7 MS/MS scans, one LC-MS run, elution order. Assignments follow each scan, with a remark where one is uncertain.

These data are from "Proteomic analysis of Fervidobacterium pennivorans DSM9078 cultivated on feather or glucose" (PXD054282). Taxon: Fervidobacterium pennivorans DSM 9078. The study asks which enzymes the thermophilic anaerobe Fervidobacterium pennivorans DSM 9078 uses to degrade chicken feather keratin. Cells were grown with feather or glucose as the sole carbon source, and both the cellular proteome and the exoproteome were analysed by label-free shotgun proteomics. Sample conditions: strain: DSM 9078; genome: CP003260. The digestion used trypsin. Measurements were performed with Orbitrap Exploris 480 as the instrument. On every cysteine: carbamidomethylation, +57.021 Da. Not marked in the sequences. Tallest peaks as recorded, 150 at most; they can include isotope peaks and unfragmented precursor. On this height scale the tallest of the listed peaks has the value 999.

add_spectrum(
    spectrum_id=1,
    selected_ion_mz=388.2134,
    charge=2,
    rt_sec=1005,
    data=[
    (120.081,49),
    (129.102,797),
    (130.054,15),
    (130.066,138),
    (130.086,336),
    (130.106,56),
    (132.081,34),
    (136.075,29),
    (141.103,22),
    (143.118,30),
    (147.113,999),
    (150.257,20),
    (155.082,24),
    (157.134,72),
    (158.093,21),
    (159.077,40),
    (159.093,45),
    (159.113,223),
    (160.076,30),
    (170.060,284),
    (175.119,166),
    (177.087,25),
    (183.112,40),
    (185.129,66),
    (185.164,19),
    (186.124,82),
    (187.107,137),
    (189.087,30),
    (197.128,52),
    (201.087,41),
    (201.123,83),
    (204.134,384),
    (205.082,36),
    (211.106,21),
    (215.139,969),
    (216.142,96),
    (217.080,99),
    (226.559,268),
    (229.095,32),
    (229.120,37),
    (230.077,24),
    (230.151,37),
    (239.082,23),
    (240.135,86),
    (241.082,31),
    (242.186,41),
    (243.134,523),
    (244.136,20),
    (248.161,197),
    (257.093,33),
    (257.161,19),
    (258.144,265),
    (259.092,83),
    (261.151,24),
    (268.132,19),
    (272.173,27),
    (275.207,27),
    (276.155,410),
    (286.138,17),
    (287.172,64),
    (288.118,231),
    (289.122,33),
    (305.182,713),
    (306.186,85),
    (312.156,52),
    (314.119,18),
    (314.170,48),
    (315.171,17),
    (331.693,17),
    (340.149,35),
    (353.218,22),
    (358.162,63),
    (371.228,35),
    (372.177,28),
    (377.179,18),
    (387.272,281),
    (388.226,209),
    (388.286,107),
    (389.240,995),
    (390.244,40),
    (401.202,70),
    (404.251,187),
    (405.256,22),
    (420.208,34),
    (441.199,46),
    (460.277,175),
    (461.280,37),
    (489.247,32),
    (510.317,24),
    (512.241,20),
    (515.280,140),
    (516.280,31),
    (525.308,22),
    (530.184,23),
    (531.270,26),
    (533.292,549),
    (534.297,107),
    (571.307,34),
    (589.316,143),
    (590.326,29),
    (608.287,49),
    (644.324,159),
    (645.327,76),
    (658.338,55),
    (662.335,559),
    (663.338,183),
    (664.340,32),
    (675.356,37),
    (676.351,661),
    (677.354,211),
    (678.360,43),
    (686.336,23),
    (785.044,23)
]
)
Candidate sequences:
1. LEEVTGK (0.95)
Chemical formula: C33H58N8O13
Precursor error: -0.1 ppm
Cleavages seen: 6 of 6
Measured neutral mass: 774.412 Da
Peak labels: y1-H2O at 129.102, y1-NH3 at 130.086, y1 at 147.113, internal TG at 159.077, internal VT-H2O at 183.112, y2-H2O at 186.124, y2-NH3 at 187.107, internal VT at 201.123, y2 at 204.134, internal EV-H2O at 211.106, a2 at 215.139, a2 isotope at 216.142, internal EV at 229.120, internal EE-H2O at 241.082, b2 at 243.134, b2 isotope at 244.136, y5-H2O++ at 258.144, internal EE at 259.092, y3-H2O at 287.172, y3 at 305.182, y3 isotope at 306.186, internal EEV-H2O at 340.149, internal EEV at 358.162, b3 at 372.177, y4 at 404.251, y4 isotope at 405.256, y5-H2O at 515.280, y5-H2O isotope at 516.280, y5 at 533.292, y5 isotope at 534.297, y6-H2O at 644.324, y6-H2O isotope at 645.327, y6 at 662.335, y6 isotope at 663.338, y6 2nd isotope at 664.340

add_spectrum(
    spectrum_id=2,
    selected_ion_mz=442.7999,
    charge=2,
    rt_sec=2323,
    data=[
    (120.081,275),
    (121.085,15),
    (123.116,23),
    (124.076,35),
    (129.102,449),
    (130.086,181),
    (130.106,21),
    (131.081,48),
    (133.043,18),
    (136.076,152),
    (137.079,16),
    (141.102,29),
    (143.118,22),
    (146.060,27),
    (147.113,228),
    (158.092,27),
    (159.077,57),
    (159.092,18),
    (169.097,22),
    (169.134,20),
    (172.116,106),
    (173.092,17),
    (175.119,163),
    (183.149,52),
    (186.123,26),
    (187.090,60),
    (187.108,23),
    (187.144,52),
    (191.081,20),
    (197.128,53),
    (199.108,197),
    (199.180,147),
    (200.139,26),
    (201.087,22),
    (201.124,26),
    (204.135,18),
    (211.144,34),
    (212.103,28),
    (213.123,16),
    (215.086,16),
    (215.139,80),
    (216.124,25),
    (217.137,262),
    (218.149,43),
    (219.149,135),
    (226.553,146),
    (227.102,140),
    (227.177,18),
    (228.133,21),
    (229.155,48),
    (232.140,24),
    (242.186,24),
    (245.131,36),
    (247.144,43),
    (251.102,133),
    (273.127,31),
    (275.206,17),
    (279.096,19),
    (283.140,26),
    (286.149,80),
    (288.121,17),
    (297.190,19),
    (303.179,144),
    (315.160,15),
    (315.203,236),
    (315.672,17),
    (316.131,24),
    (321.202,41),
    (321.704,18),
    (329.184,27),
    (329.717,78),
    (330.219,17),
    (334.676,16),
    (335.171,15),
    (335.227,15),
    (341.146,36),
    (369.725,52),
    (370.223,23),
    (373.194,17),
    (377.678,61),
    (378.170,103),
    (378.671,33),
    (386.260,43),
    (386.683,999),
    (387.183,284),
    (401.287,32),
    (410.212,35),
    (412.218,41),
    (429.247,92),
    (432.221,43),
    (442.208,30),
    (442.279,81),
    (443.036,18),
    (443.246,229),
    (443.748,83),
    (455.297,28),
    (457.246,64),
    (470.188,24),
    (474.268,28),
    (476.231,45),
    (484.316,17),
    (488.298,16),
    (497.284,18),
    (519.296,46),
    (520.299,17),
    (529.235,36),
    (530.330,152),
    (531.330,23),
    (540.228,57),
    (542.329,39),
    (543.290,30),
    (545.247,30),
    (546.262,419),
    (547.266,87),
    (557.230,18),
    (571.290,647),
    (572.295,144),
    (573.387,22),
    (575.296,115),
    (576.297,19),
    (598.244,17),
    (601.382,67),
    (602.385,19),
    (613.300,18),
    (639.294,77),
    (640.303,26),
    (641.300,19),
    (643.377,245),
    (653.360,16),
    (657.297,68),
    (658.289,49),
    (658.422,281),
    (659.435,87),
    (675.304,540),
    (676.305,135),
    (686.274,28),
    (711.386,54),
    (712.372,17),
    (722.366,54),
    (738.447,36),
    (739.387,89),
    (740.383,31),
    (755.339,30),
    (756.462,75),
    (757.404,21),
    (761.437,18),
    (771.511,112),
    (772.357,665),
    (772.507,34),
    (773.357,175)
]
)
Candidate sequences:
1. ILKELLR (0.60)
Measured neutral mass: 883.585 Da
Peak labels: y1-NH3 at 158.092, y1 at 175.119, a2 at 199.180, b2 at 227.177, y5-NH3++ at 321.202, y5-NH3++ isotope at 321.704, y5++ at 329.717, y5++ isotope at 330.219, y6++ at 386.260, y3 at 401.287, b4 at 484.316, y4 at 530.330, y4 isotope at 531.330, y5 at 658.422, y6 at 771.511

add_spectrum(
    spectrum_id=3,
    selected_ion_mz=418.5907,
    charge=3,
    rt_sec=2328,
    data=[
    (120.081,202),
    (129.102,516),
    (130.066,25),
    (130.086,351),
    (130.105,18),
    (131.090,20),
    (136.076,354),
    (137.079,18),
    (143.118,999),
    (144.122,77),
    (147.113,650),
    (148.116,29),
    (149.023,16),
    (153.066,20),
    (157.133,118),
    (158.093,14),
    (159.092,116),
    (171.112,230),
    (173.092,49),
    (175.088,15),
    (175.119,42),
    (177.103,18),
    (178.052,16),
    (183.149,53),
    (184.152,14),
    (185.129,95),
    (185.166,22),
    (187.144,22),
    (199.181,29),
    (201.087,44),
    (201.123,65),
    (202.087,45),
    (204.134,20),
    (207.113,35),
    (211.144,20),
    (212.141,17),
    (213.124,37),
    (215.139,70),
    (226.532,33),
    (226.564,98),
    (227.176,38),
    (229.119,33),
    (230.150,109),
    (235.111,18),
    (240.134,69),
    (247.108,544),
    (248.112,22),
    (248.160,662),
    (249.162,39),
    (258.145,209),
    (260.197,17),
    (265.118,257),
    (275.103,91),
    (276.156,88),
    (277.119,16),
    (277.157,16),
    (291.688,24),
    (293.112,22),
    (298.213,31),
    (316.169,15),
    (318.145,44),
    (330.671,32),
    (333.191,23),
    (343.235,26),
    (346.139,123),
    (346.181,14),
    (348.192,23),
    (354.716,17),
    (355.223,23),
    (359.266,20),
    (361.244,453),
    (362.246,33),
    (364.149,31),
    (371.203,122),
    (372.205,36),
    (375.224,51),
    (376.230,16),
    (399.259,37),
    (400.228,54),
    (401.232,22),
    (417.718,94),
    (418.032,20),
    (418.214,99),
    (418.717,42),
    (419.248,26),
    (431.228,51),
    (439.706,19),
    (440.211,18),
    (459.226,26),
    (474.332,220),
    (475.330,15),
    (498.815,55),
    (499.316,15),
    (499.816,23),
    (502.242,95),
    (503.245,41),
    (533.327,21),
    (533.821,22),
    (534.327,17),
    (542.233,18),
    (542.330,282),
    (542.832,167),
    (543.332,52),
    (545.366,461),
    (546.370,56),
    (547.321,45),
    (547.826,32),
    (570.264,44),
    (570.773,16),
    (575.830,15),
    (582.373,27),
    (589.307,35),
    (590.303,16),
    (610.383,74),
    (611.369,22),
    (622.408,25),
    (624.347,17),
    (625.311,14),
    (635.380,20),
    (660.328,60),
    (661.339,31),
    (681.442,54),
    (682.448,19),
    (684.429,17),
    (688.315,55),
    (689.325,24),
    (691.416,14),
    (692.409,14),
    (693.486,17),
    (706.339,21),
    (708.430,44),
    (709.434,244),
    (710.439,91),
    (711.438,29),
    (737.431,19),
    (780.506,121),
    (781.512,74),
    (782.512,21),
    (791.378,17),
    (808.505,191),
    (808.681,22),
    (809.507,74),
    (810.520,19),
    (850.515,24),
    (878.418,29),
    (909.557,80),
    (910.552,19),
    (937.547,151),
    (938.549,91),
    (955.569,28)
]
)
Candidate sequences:
1. GLSGVRPIVVEK (0.65)
Measured neutral mass: 1252.750 Da
Peak labels: y1-H2O at 129.102, y2-NH3++ at 130.066, y1-NH3 at 130.086, y1-H2O isotope at 130.105, y1-NH3 isotope at 131.090, a2 at 143.118, a2 isotope at 144.122, y1 at 147.113, y1 isotope at 148.116, b2 at 171.112, a3 at 230.150, b3-H2O at 240.134, b3 at 258.145, y2 at 276.156, y2 isotope at 277.157, y3 at 375.224, y3 isotope at 376.230, internal SGVR at 400.228, internal SGVR isotope at 401.232, y9++ at 498.815, y9++ isotope at 499.316, y10-H2O++ at 533.327, y10-NH3++ at 533.821, y10-NH3++ isotope at 534.327, y10++ at 542.330, y10++ isotope at 542.832, y10++ 2nd isotope at 543.332, y6 at 684.429

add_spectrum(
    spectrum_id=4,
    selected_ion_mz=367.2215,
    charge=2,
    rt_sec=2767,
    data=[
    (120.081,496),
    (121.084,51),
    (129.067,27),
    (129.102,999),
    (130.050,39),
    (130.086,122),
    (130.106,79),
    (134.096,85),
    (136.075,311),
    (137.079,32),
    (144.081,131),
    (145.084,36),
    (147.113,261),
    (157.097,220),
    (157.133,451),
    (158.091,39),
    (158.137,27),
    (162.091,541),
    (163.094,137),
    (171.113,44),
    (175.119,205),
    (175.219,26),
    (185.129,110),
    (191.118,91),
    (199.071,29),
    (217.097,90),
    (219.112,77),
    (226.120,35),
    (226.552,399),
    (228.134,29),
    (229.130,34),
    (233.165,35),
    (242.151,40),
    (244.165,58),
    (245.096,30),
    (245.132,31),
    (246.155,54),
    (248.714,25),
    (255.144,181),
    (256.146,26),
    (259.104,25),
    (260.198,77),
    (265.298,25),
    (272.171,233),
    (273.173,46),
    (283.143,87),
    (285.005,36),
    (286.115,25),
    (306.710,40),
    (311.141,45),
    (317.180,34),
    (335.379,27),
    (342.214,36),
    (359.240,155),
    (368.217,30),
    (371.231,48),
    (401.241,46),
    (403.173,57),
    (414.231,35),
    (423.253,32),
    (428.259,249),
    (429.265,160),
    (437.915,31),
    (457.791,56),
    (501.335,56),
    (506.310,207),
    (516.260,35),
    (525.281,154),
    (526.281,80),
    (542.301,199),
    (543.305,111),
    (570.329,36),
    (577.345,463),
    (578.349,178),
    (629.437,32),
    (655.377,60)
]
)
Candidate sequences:
1. GVAFLAR (0.70)
Measured neutral mass: 732.428 Da
Peak labels: immonium F at 120.081, immonium F isotope at 121.084, a2 at 129.102, a2 isotope at 130.106, b2 at 157.097, y1-NH3 at 158.091, y1 at 175.119, b3 at 228.134, y2-NH3 at 229.130, y2 at 246.155, y3-NH3 at 342.214, y3 at 359.240, y4 at 506.310, y5 at 577.345, y5 isotope at 578.349

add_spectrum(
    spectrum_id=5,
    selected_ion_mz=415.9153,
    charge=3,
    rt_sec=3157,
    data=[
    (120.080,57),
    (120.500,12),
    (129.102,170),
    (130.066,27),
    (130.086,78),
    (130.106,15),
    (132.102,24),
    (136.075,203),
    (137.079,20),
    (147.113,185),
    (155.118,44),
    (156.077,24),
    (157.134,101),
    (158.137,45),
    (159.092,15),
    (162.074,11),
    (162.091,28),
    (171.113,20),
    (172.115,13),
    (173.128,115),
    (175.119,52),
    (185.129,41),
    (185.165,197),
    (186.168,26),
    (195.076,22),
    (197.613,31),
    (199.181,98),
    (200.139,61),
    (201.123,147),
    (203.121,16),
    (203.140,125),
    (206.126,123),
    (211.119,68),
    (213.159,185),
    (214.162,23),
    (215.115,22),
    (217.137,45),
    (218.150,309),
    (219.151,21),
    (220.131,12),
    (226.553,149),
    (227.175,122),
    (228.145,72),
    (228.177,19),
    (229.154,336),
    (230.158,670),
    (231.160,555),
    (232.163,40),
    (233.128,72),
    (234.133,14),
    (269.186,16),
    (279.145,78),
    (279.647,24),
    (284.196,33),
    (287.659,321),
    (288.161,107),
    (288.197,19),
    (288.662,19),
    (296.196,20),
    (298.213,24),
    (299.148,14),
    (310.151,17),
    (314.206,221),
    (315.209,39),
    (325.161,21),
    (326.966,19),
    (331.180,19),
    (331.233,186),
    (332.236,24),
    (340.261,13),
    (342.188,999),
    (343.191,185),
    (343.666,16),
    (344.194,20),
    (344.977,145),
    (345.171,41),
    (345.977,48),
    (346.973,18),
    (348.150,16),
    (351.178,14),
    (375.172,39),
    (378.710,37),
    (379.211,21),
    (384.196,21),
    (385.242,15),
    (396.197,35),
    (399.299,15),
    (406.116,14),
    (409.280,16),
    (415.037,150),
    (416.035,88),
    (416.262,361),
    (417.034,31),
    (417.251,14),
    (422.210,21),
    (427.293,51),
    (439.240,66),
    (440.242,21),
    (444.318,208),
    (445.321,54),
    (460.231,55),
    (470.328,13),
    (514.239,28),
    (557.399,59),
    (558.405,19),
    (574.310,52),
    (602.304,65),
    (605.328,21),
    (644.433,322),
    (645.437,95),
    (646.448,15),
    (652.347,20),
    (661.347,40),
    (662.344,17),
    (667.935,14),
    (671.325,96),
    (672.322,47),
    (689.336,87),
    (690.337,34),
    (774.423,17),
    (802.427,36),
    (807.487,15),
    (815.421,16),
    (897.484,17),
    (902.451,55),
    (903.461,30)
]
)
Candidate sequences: none found
Measured neutral mass: 1244.724 Da

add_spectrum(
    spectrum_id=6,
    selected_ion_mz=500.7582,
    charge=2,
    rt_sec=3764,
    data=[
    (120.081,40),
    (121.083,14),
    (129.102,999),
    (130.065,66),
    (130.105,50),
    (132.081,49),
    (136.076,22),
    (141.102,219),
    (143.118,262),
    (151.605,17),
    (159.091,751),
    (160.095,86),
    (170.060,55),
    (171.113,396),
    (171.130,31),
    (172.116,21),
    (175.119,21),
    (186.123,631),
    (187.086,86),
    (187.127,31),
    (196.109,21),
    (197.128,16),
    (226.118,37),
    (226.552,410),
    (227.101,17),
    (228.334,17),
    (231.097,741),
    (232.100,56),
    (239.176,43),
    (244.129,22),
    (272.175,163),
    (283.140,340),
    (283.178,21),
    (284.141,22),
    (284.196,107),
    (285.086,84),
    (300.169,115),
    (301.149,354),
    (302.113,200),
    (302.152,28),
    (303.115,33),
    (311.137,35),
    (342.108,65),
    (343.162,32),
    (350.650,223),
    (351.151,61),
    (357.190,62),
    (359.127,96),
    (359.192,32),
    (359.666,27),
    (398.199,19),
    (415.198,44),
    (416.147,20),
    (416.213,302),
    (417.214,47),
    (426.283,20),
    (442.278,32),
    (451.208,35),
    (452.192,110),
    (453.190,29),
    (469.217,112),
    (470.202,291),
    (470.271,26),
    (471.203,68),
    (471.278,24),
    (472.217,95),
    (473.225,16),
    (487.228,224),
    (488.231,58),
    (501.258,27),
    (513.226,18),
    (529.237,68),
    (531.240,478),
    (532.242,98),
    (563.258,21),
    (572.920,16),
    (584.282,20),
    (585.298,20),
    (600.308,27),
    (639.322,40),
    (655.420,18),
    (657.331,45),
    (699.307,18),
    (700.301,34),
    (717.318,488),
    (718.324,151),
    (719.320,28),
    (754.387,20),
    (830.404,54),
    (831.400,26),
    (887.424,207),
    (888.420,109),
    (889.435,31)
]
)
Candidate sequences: none found
Measured neutral mass: 999.502 Da

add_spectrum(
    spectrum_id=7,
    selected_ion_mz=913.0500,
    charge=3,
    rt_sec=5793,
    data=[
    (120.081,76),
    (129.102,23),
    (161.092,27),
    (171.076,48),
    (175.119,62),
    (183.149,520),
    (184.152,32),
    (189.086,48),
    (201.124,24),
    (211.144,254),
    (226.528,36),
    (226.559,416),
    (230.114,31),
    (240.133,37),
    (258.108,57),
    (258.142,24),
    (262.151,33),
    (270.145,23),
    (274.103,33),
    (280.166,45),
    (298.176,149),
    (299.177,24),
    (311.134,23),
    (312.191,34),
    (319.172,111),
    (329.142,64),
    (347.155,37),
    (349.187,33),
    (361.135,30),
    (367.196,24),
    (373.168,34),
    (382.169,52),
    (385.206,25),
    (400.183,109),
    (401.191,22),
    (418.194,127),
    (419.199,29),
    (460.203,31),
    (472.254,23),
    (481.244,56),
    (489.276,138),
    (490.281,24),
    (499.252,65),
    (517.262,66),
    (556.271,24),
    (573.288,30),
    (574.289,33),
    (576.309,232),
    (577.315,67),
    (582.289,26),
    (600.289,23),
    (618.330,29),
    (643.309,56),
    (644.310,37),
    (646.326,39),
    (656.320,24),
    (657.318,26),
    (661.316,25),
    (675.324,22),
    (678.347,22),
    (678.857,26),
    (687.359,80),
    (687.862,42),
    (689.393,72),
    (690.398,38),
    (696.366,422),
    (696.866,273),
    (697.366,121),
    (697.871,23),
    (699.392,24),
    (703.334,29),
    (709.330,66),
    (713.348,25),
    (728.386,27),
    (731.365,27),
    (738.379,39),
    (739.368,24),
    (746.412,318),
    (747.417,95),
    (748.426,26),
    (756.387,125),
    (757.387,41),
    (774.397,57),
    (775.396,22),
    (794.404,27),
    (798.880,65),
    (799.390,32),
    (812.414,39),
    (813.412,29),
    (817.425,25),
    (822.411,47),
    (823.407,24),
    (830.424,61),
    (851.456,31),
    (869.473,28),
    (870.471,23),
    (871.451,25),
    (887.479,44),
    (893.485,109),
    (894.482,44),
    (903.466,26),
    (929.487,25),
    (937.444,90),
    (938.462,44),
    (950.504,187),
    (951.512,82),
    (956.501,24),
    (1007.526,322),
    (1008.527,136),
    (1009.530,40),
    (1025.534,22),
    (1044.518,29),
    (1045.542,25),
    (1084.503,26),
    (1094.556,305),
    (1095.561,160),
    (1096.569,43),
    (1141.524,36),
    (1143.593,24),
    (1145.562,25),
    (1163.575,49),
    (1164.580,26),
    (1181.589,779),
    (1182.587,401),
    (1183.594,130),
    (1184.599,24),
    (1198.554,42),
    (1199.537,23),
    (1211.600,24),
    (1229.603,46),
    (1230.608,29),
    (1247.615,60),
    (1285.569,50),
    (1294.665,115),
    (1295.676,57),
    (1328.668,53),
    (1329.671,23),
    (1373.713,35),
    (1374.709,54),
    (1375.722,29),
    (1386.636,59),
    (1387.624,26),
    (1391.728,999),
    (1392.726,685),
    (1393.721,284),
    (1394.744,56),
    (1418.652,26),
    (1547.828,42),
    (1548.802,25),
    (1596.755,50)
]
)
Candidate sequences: unidentified
Measured neutral mass: 2736.128 Da